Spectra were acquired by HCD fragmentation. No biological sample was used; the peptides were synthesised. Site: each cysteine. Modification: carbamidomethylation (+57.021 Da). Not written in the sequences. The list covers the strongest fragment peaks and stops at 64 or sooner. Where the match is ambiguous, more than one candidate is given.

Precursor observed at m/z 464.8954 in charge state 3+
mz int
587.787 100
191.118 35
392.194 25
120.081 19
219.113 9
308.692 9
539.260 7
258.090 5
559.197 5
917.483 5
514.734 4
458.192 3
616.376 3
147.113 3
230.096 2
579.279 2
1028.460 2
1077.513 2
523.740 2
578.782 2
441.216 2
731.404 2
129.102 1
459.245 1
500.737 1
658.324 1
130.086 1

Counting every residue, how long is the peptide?
Number of residues: 11.

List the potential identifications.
{"AFPCWDERAIK": 0.99}

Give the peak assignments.
y1 147.113
y5 616.376
y5 2+ 308.692
y6 731.404
y7 917.483
y7 2+ 459.245
y8 1077.513
y8 2+ 539.260
y9 2+ 587.787
y9 3+ 392.194
y10 3+ 441.216
b2 219.113
y1-H2O 129.102
y1-NH3 130.086
y9-H2O 2+ 578.782
y9-NH3 2+ 579.279
a2 191.118
internal PC-CO 230.096
internal PC 258.090
internal PCWD 559.197
immonium F 120.081